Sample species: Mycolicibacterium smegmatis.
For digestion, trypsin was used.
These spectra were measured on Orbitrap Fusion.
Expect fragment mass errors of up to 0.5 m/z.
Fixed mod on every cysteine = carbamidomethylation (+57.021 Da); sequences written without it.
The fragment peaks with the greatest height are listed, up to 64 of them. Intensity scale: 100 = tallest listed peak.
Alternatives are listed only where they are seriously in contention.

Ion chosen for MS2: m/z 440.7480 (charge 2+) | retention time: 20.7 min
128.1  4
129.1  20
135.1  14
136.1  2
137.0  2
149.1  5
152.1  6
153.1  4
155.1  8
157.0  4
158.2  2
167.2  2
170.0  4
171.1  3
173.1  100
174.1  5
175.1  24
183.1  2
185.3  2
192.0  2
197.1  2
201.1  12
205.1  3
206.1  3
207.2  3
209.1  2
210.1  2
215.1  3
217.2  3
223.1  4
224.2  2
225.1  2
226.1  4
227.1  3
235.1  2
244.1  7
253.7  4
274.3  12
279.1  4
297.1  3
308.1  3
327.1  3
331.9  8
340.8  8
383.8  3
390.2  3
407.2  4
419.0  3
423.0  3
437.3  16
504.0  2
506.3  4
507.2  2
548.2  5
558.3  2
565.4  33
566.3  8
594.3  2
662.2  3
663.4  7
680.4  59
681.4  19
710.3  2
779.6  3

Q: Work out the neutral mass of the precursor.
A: 879.481 Da = 2 × (m/z − 1.00728).

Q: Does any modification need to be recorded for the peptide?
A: None.

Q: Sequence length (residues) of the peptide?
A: It has 7 residues.

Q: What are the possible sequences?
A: TVDKYVR, probability 99%

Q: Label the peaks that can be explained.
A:
y1: 175.1
y2: 274.3
y3: 437.3
y4: 565.4
y5: 680.4
y5^2: 340.8
b2: 201.1
y5-NH3: 663.4
b2-H2O: 183.1
a2: 173.1
y4 13C: 566.3
y5 13C: 681.4